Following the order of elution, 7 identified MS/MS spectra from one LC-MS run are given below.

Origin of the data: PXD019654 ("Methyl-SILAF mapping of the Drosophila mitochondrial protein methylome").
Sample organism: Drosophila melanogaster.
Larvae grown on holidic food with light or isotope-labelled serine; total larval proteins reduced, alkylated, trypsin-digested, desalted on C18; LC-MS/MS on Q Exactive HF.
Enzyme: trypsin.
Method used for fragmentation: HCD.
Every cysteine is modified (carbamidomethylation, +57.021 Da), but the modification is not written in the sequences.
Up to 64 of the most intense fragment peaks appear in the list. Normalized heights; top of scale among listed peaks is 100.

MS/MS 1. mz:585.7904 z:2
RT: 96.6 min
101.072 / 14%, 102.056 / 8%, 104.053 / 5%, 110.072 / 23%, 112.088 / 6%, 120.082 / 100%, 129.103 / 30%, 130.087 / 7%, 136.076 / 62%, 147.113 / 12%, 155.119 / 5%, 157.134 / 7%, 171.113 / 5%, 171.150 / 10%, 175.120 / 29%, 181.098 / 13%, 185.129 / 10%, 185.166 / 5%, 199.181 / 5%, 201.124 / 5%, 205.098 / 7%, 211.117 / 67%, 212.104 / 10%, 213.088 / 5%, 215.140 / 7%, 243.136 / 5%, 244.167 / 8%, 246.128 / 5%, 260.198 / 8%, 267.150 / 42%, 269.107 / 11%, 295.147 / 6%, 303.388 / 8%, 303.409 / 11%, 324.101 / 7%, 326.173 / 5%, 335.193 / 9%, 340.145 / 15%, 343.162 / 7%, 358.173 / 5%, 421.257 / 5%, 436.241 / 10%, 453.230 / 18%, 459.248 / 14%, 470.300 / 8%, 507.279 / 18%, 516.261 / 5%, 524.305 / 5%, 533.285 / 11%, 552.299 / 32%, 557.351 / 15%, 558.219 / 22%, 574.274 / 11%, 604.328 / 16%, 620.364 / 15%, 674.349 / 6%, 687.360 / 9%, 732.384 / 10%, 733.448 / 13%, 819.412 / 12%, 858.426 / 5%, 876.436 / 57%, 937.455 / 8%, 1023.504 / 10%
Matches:
1) FFGSQAATWR: 0.99
Matched intensity: 35%; Precursor neutral mass: 1169.566 Da; Stretches of unproven order: A7-W9
Peaks accounted for:
101.072 / 14% (imm Q), 102.056 / 8% (?), 104.053 / 5% (?), 110.072 / 23% (?), 112.088 / 6% (imm R-17), 120.082 / 100% (imm F), 129.103 / 30% (?), 130.087 / 7% (?), 136.076 / 62% (?), 147.113 / 12% (?), 155.119 / 5% (?), 157.134 / 7% (?), 171.113 / 5% (?), 171.150 / 10% (?), 175.120 / 29% (y1), 181.098 / 13% (?), 185.129 / 10% (?), 185.166 / 5% (?), 199.181 / 5% (?), 201.124 / 5% (?), 205.098 / 7% (?), 211.117 / 67% (?), 212.104 / 10% (?), 213.088 / 5% (?), 215.140 / 7% (?), 243.136 / 5% (?), 244.167 / 8% (?), 246.128 / 5% (?), 260.198 / 8% (?), 267.150 / 42% (a2), 269.107 / 11% (?), 295.147 / 6% (b2), 303.388 / 8% (?), 303.409 / 11% (?), 324.101 / 7% (?), 326.173 / 5% (?), 335.193 / 9% (?), 340.145 / 15% (?), 343.162 / 7% (?), 358.173 / 5% (int. SQAA), 421.257 / 5% (?), 436.241 / 10% (?), 453.230 / 18% (?), 459.248 / 14% (?), 470.300 / 8% (?), 507.279 / 18% (?), 516.261 / 5% (y4-17), 524.305 / 5% (?), 533.285 / 11% (y4), 552.299 / 32% (?), 557.351 / 15% (?), 558.219 / 22% (?), 574.274 / 11% (?), 604.328 / 16% (y5), 620.364 / 15% (?), 674.349 / 6% (?), 687.360 / 9% (?), 732.384 / 10% (y6), 733.448 / 13% (?), 819.412 / 12% (y7), 858.426 / 5% (y8-18), 876.436 / 57% (y8), 937.455 / 8% (?), 1023.504 / 10% (y9)

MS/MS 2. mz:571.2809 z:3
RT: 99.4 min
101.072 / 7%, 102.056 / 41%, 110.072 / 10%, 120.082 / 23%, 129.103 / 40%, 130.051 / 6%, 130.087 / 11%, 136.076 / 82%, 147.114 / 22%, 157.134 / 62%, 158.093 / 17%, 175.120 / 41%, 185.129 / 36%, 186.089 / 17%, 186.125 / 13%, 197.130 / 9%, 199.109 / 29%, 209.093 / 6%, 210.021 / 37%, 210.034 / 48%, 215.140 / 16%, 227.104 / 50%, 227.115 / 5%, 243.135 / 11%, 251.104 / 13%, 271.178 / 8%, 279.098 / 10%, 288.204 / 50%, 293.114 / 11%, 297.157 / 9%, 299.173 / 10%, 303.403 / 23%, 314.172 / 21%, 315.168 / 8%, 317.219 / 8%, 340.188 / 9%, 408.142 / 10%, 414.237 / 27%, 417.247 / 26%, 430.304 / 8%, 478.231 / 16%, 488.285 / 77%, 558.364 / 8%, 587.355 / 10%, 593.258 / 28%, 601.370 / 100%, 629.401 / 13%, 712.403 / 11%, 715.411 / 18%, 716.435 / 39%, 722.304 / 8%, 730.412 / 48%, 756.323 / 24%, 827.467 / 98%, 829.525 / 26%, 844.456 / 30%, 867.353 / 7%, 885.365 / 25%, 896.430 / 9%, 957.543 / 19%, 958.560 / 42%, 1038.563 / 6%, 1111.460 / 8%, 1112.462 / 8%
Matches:
1) GKEYDYEPELAELR: 0.99
Matched intensity: 60%; Protein's organism: Drosophila melanogaster; Precursor neutral mass: 1710.821 Da; Stretches of unproven order: G1-K2
Peaks accounted for:
101.072 / 7% (?), 102.056 / 41% (imm E), 110.072 / 10% (?), 120.082 / 23% (?), 129.103 / 40% (?), 130.051 / 6% (?), 130.087 / 11% (?), 136.076 / 82% (imm Y), 147.114 / 22% (?), 157.134 / 62% (?), 158.093 / 17% (y1-17), 175.120 / 41% (y1), 185.129 / 36% (?), 186.089 / 17% (?), 186.125 / 13% (b2), 197.130 / 9% (?), 199.109 / 29% (int. EP-28), 209.093 / 6% (int. EP-18), 210.021 / 37% (?), 210.034 / 48% (?), 215.140 / 16% (int. EL-28), 227.104 / 50% (int. EP), 227.115 / 5% (?), 243.135 / 11% (int. EL), 251.104 / 13% (int. YD-28), 271.178 / 8% (y2-17), 279.098 / 10% (int. YD), 288.204 / 50% (y2), 293.114 / 11% (int. EY), 297.157 / 9% (b3-18), 299.173 / 10% (?), 303.403 / 23% (?), 314.172 / 21% (?), 315.168 / 8% (b3), 317.219 / 8% (?), 340.188 / 9% (int. PEL), 408.142 / 10% (int. EYD), 414.237 / 27% (y7^2), 417.247 / 26% (y3), 430.304 / 8% (?), 478.231 / 16% (b4), 488.285 / 77% (y4), 558.364 / 8% (?), 587.355 / 10% (?), 593.258 / 28% (b5), 601.370 / 100% (y5), 629.401 / 13% (?), 712.403 / 11% (y6-18), 715.411 / 18% (?), 716.435 / 39% (?), 722.304 / 8% (?), 730.412 / 48% (y6), 756.323 / 24% (b6), 827.467 / 98% (y7), 829.525 / 26% (?), 844.456 / 30% (?), 867.353 / 7% (b7-18), 885.365 / 25% (b7), 896.430 / 9% (?), 957.543 / 19% (?), 958.560 / 42% (?), 1038.563 / 6% (?), 1111.460 / 8% (b9), 1112.462 / 8% (b9 iso1)
Further peaks fit a co-eluting peptide: AIELSAQLAVK, 2+, precursor 571.84. Ions: y1 147.114, b2 185.129, b3 314.172, y3 317.219, y4 430.304, y5 558.364, y6 629.401, y7 716.435, y9 958.560

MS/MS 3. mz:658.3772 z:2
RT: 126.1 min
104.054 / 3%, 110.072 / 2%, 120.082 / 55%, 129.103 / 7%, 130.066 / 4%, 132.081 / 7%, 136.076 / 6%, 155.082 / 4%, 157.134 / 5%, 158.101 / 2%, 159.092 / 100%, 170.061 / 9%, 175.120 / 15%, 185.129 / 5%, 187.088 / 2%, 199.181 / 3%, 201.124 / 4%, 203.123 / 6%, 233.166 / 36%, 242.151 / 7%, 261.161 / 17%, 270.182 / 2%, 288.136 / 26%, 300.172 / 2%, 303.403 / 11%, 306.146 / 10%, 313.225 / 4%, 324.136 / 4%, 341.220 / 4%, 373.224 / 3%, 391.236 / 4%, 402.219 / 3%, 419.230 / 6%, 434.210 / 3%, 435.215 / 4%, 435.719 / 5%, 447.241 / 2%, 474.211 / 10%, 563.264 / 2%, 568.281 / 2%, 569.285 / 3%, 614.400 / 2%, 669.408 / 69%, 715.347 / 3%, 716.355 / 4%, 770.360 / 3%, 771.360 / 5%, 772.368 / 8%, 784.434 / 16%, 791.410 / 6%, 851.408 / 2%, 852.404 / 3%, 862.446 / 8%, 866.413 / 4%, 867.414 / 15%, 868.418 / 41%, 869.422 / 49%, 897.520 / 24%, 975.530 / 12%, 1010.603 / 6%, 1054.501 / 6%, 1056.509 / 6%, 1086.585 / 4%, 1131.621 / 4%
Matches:
1) GTFIIDPNGILR: 0.90
Matched intensity: 32%; Protein's organism: Drosophila melanogaster; Precursor neutral mass: 1314.740 Da; Stretches of unproven order: G1-F3, P7-L11
Peaks accounted for:
104.054 / 3% (?), 110.072 / 2% (?), 120.082 / 55% (imm F), 129.103 / 7% (?), 130.066 / 4% (?), 132.081 / 7% (?), 136.076 / 6% (?), 155.082 / 4% (?), 157.134 / 5% (?), 158.101 / 2% (?), 159.092 / 100% (?), 170.061 / 9% (?), 175.120 / 15% (y1), 185.129 / 5% (?), 187.088 / 2% (?), 199.181 / 3% (?), 201.124 / 4% (?), 203.123 / 6% (?), 233.166 / 36% (?), 242.151 / 7% (?), 261.161 / 17% (?), 270.182 / 2% (?), 288.136 / 26% (b3-18), 300.172 / 2% (?), 303.403 / 11% (?), 306.146 / 10% (b3), 313.225 / 4% (?), 324.136 / 4% (?), 341.220 / 4% (?), 373.224 / 3% (?), 391.236 / 4% (a4), 402.219 / 3% (?), 419.230 / 6% (b4), 434.210 / 3% (?), 435.215 / 4% (?), 435.719 / 5% (?), 447.241 / 2% (?), 474.211 / 10% (?), 563.264 / 2% (?), 568.281 / 2% (?), 569.285 / 3% (?), 614.400 / 2% (?), 669.408 / 69% (y6), 715.347 / 3% (?), 716.355 / 4% (?), 770.360 / 3% (?), 771.360 / 5% (?), 772.368 / 8% (?), 784.434 / 16% (y7), 791.410 / 6% (?), 851.408 / 2% (?), 852.404 / 3% (?), 862.446 / 8% (?), 866.413 / 4% (?), 867.414 / 15% (?), 868.418 / 41% (?), 869.422 / 49% (?), 897.520 / 24% (y8), 975.530 / 12% (?), 1010.603 / 6% (y9), 1054.501 / 6% (?), 1056.509 / 6% (?), 1086.585 / 4% (?), 1131.621 / 4% (?)

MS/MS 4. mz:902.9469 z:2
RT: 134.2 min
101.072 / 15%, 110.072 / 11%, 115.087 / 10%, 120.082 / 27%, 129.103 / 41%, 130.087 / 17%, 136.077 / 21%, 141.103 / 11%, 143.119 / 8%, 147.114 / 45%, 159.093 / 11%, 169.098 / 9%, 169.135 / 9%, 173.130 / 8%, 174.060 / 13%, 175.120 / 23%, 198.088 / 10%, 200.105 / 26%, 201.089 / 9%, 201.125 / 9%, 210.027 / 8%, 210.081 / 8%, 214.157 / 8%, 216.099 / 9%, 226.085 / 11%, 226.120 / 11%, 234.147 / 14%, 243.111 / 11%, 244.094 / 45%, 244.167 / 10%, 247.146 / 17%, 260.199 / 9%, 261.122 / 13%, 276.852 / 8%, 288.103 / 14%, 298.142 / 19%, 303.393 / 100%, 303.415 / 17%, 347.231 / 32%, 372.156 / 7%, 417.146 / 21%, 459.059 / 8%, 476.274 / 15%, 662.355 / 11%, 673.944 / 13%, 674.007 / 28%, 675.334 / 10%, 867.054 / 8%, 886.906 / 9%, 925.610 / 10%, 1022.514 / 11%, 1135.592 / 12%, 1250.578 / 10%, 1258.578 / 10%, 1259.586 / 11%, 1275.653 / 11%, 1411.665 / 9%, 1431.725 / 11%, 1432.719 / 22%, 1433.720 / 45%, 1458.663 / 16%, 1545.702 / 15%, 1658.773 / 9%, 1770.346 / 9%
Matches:
1) (+42.01)-MNELDSLRQEAESLK: 0.99
Matched intensity: 28%; Protein's organism: Drosophila melanogaster; Precursor neutral mass: 1803.879 Da; Stretches of unproven order: D5-E10
Peaks accounted for:
101.072 / 15% (imm Q), 110.072 / 11% (?), 115.087 / 10% (?), 120.082 / 27% (?), 129.103 / 41% (y1-18), 130.087 / 17% (y1-17), 136.077 / 21% (?), 141.103 / 11% (?), 143.119 / 8% (?), 147.114 / 45% (y1), 159.093 / 11% (?), 169.098 / 9% (?), 169.135 / 9% (?), 173.130 / 8% (?), 174.060 / 13% (b1), 175.120 / 23% (?), 198.088 / 10% (?), 200.105 / 26% (?), 201.089 / 9% (?), 201.125 / 9% (?), 210.027 / 8% (?), 210.081 / 8% (?), 214.157 / 8% (?), 216.099 / 9% (?), 226.085 / 11% (?), 226.120 / 11% (?), 234.147 / 14% (?), 243.111 / 11% (?), 244.094 / 45% (?), 244.167 / 10% (?), 247.146 / 17% (?), 260.199 / 9% (y2), 261.122 / 13% (?), 276.852 / 8% (?), 288.103 / 14% (b2), 298.142 / 19% (?), 303.393 / 100% (?), 303.415 / 17% (?), 347.231 / 32% (y3), 372.156 / 7% (?), 417.146 / 21% (b3), 459.059 / 8% (?), 476.274 / 15% (y4), 662.355 / 11% (?), 673.944 / 13% (?), 674.007 / 28% (?), 675.334 / 10% (?), 867.054 / 8% (?), 886.906 / 9% (?), 925.610 / 10% (?), 1022.514 / 11% (?), 1135.592 / 12% (?), 1250.578 / 10% (?), 1258.578 / 10% (b10), 1259.586 / 11% (b10 iso1), 1275.653 / 11% (y11), 1411.665 / 9% (?), 1431.725 / 11% (?), 1432.719 / 22% (?), 1433.720 / 45% (?), 1458.663 / 16% (b12), 1545.702 / 15% (b13), 1658.773 / 9% (b14), 1770.346 / 9% (?)

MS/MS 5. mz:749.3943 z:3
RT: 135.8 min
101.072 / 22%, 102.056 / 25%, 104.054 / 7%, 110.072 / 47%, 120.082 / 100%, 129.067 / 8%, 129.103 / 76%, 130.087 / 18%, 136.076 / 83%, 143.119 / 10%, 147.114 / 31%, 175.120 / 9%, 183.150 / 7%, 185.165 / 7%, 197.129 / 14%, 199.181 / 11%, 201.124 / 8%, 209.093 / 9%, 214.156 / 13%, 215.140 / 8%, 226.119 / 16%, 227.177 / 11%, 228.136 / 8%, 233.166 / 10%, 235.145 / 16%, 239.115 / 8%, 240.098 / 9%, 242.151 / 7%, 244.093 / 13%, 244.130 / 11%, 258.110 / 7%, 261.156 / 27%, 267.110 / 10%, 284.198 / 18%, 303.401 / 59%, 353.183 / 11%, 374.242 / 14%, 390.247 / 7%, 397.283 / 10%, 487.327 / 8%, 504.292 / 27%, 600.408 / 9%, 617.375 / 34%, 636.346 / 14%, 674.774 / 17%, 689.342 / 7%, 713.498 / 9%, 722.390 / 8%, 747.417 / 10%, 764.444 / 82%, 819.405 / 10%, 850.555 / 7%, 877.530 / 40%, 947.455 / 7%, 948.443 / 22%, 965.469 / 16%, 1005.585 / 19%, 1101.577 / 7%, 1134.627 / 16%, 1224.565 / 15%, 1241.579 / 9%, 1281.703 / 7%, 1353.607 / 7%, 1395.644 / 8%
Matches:
1) QLEHTLNEFEQLFLNSRK: 0.99
Matched intensity: 63%; Precursor neutral mass: 2245.161 Da; Stretches of unproven order: Q1-L2, E3-L6, N7-E8, S16-R17
Peaks accounted for:
101.072 / 22% (a1), 102.056 / 25% (imm E), 104.054 / 7% (?), 110.072 / 47% (imm H), 120.082 / 100% (imm F), 129.067 / 8% (?), 129.103 / 76% (y1-18), 130.087 / 18% (y1-17), 136.076 / 83% (?), 143.119 / 10% (?), 147.114 / 31% (y1), 175.120 / 9% (?), 183.150 / 7% (?), 185.165 / 7% (?), 197.129 / 14% (int. TL-18), 199.181 / 11% (?), 201.124 / 8% (?), 209.093 / 9% (?), 214.156 / 13% (a2), 215.140 / 8% (int. TL), 226.119 / 16% (?), 227.177 / 11% (?), 228.136 / 8% (int. LN), 233.166 / 10% (?), 235.145 / 16% (?), 239.115 / 8% (int. HT), 240.098 / 9% (int. EQ-18), 242.151 / 7% (b2), 244.093 / 13% (int. NE), 244.130 / 11% (?), 258.110 / 7% (int. EQ), 261.156 / 27% (?), 267.110 / 10% (int. EH), 284.198 / 18% (?), 303.401 / 59% (?), 353.183 / 11% (b3-18), 374.242 / 14% (?), 390.247 / 7% (y3), 397.283 / 10% (?), 487.327 / 8% (?), 504.292 / 27% (y4), 600.408 / 9% (?), 617.375 / 34% (y5), 636.346 / 14% (?), 674.774 / 17% (?), 689.342 / 7% (?), 713.498 / 9% (?), 722.390 / 8% (b6), 747.417 / 10% (y6-17), 764.444 / 82% (y6), 819.405 / 10% (b7-17), 850.555 / 7% (?), 877.530 / 40% (y7), 947.455 / 7% (b8-18), 948.443 / 22% (b8-17), 965.469 / 16% (b8), 1005.585 / 19% (y8), 1101.577 / 7% (?), 1134.627 / 16% (y9), 1224.565 / 15% (b10-17), 1241.579 / 9% (b10), 1281.703 / 7% (y10), 1353.607 / 7% (?), 1395.644 / 8% (?)

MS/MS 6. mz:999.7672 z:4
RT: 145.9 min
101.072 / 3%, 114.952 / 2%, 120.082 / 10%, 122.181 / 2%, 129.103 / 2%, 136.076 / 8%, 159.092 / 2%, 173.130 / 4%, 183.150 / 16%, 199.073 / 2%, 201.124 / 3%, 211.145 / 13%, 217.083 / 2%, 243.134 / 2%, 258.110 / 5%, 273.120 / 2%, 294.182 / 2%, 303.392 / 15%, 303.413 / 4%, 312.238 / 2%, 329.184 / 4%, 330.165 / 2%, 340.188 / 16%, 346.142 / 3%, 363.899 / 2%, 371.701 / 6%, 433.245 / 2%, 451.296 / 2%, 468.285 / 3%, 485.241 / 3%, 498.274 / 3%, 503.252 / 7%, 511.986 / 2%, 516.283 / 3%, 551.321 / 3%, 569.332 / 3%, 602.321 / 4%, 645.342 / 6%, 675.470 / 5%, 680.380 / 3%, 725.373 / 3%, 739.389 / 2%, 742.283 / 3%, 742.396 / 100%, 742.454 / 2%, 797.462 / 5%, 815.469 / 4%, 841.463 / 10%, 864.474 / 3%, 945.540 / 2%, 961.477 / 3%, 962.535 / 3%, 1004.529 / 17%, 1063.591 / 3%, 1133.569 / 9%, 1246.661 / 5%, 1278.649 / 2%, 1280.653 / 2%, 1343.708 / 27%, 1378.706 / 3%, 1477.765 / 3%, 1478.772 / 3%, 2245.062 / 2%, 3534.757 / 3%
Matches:
1) SIGPLTFVFTGSGNVSQGAQEVFSELPIEYVPPEMLR: 0.90
Matched intensity: 78%; Precursor neutral mass: 3995.040 Da; Stretches of unproven order: S1-I2, G3-L5, F7-V8, G11-N14, S16-L26, P33-R37
Peaks accounted for:
101.072 / 3% (imm Q), 114.952 / 2% (?), 120.082 / 10% (imm F), 122.181 / 2% (?), 129.103 / 2% (?), 136.076 / 8% (imm Y), 159.092 / 2% (?), 173.130 / 4% (a2), 183.150 / 16% (int. PL-28), 199.073 / 2% (int. SE-18), 201.124 / 3% (b2), 211.145 / 13% (int. PL), 217.083 / 2% (int. SE), 243.134 / 2% (int. EL), 258.110 / 5% (int. QE), 273.120 / 2% (int. SQG), 294.182 / 2% (int. VPP), 303.392 / 15% (?), 303.413 / 4% (?), 312.238 / 2% (?), 329.184 / 4% (?), 330.165 / 2% (int. SEL), 340.188 / 16% (int. ELP), 346.142 / 3% (?), 363.899 / 2% (?), 371.701 / 6% (y6^2), 433.245 / 2% (?), 451.296 / 2% (?), 468.285 / 3% (b5), 485.241 / 3% (?), 498.274 / 3% (?), 503.252 / 7% (int. PIEY), 511.986 / 2% (?), 516.283 / 3% (?), 551.321 / 3% (b6-18), 569.332 / 3% (b6), 602.321 / 4% (int. PIEYV), 645.342 / 6% (y5), 675.470 / 5% (?), 680.380 / 3% (?), 725.373 / 3% (y6-17), 739.389 / 2% (?), 742.283 / 3% (?), 742.396 / 100% (y6), 742.454 / 2% (?), 797.462 / 5% (b8-18), 815.469 / 4% (b8), 841.463 / 10% (y7), 864.474 / 3% (?), 945.540 / 2% (?), 961.477 / 3% (?), 962.535 / 3% (b9), 1004.529 / 17% (y8), 1063.591 / 3% (b10), 1133.569 / 9% (y9), 1246.661 / 5% (y10), 1278.649 / 2% (?), 1280.653 / 2% (?), 1343.708 / 27% (y11), 1378.706 / 3% (b14), 1477.765 / 3% (b15), 1478.772 / 3% (b15 iso1), 2245.062 / 2% (?), 3534.757 / 3% (?)

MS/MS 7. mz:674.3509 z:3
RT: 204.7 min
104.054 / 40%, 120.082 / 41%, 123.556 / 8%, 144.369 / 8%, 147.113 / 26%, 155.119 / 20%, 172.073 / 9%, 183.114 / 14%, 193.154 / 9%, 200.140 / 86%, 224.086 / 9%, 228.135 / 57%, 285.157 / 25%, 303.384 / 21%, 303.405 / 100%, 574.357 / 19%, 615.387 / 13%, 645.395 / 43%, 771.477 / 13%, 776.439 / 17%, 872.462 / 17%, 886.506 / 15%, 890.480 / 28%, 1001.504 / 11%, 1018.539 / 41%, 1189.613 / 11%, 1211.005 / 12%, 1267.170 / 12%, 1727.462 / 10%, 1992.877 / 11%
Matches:
1) NIGFVGLGNMGANMASNLIK: 0.90
Matched intensity: 62%; Precursor neutral mass: 2020.031 Da; Stretches of unproven order: N1-I2, F4-N9, G11-A12, S16-I19
Peaks accounted for:
104.054 / 40% (imm M), 120.082 / 41% (imm F), 123.556 / 8% (?), 144.369 / 8% (?), 147.113 / 26% (y1), 155.119 / 20% (?), 172.073 / 9% (int. GN), 183.114 / 14% (?), 193.154 / 9% (?), 200.140 / 86% (a2), 224.086 / 9% (?), 228.135 / 57% (b2), 285.157 / 25% (b3), 303.384 / 21% (?), 303.405 / 100% (?), 574.357 / 19% (y5), 615.387 / 13% (?), 645.395 / 43% (y6), 771.477 / 13% (?), 776.439 / 17% (y7), 872.462 / 17% (b9), 886.506 / 15% (?), 890.480 / 28% (y8), 1001.504 / 11% (y10-17), 1018.539 / 41% (y10), 1189.613 / 11% (?), 1211.005 / 12% (?), 1267.170 / 12% (?), 1727.462 / 10% (?), 1992.877 / 11% (?)